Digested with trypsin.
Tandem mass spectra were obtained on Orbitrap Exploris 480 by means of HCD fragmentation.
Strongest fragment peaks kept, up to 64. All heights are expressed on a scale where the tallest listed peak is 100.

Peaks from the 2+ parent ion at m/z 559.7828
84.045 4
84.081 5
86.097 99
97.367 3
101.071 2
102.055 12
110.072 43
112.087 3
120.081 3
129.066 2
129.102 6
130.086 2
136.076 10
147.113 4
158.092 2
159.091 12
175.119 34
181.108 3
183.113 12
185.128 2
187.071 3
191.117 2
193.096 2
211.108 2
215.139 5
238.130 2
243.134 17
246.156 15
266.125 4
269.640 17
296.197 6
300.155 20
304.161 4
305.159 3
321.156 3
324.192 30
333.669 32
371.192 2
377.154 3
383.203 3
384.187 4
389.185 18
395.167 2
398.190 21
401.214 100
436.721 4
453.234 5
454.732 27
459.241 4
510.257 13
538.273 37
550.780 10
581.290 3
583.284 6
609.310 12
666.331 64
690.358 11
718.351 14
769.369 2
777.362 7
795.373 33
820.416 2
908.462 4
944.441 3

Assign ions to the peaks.
y1 +R (175.119) | y2 +E (304.161) | y3 +P (401.214) | y4 +H (538.273) | y5 +A (609.310) | y5^2+ (305.159) | y6 +G (666.331) | y6^2+ (333.669) | y7 +E (795.373) | y7^2+ (398.190) | y8 +L (908.462) | y8^2+ (454.732) | b2 +[Gln->pyro-Glu]-QV (211.108) | b3 +L (324.192) | b4 +E (453.234) | b5 +G (510.257) | b6 +A (581.290) | b7 +H (718.351) | b9 +PE (944.441) | y1-17 (158.092) | y3-18 (383.203) | y3-17 (384.187) | y7-18 (777.362) | y7-18^2+ (389.185) | b2-18 (193.096) | a1 (84.045) | a2 (183.113) | a3 (296.197) | a7 (690.358) | prec-18^2+ (550.780) | int GA (129.066) | int EG (187.071) | int LE-28 (215.139) | int LE (243.134) | int GAH (266.125) | int LEG (300.155) | int LEGA (371.192) | int EGAH (395.167) | immonium L/I (86.097) | immonium Q (101.071) | immonium E (102.055) | immonium H (110.072) | immonium R-17 (112.087)

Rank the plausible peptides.
[Gln->pyro-Glu]-QVLEGAHPER [99%]